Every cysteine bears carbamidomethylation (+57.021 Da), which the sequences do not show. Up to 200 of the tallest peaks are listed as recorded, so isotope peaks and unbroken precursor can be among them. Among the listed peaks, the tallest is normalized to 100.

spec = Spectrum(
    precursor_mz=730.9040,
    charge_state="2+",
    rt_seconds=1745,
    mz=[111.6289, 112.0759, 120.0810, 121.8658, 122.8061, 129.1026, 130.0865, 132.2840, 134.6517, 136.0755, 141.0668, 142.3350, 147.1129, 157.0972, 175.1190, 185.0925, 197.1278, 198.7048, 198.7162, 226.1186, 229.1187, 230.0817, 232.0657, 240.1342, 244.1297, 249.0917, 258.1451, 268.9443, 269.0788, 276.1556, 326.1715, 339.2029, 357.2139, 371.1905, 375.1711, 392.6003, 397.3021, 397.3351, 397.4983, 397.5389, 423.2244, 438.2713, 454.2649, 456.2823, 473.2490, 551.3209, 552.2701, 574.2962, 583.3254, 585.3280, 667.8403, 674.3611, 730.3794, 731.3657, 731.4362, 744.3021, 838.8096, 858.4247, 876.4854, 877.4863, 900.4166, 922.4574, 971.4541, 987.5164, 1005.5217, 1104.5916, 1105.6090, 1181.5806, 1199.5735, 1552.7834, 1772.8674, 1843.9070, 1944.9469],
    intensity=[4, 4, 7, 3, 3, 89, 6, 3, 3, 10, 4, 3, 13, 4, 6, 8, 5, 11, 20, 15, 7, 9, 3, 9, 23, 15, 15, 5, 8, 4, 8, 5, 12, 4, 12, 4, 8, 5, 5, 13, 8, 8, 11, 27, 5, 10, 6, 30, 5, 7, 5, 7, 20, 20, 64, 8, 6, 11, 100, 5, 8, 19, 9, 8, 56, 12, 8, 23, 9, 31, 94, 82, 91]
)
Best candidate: IDKVEPVEKFEK
Confidence: secure
PTMs: none
Calculated mass: 1459.7922 Da
Mass error: +0.8 ppm
Matched intensity: 37%
Backbone bonds with an ion: 9 of 11
From protein: AMP-binding enzyme (FUT82_16200, A0A0B7GZZ9)
Residues: 546-557
Measured neutral mass: 1459.793 Da
Order not shown by the fragments: P6-E8
Fragment matches: 876.49 -> y7, 129.10 -> y1-H2O, 1005.52 -> y8, 456.28 -> b4, 730.38 -> int PVEKFE, 258.15 -> y2-H2O, 147.11 -> y1, 357.21 -> b3, 1104.59 -> y9, 454.26 -> int KVEP, 551.32 -> y4, 326.17 -> int VEP, 438.27 -> b4-H2O, 987.52 -> y8-H2O, 423.22 -> y3, 585.33 -> b5, 120.08 -> Imm-F, 674.36 -> y11^2, 229.12 -> b2, 130.09 -> y1-NH3, 877.49 -> y7+i, 339.20 -> b3-H2O, 276.16 -> y2

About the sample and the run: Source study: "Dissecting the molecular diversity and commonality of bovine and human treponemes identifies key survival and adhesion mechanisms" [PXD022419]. Proteins were proteolysed with trypsin. Acquisition was done on Q Exactive.